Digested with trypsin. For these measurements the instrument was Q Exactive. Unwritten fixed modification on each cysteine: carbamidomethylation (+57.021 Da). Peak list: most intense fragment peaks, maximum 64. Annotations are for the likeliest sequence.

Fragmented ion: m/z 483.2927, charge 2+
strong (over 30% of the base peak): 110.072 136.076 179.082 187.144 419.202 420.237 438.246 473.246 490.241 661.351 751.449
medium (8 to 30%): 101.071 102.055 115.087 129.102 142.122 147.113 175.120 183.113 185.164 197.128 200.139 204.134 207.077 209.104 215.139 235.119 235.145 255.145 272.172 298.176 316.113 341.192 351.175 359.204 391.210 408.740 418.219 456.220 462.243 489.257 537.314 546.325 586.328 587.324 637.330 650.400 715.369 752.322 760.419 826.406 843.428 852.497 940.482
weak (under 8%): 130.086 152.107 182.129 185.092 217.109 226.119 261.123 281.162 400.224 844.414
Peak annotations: 147.113 [y1 +K], 204.134 [y2 +G], 341.192 [y3 +H], 438.246 [y4 +P], 537.314 [y5 +V], 650.400 [y6 +L], 751.449 [y7 +T], 852.497 [y8 +T], 215.139 [b2 +IT], 129.102 [y1-H2O], 130.086 [y1-NH3], 420.237 [y4-H2O], 197.128 [b2-H2O], 298.176 [b3-H2O], 187.144 [a2], 391.210 [int(VPHG)], 110.072 [imm(H)]
Proposed sequence: ITTLVPHGK, confident
Modifications: none; Chemical formula: C44H76N12O12; Theoretical neutral mass: 964.5706 Da; Precursor error: +0.3 ppm; Intensity explained: 37%; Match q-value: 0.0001; Source protein: Polyphenol oxidase (O49960); Location: 464-472; Order not shown by the fragments: none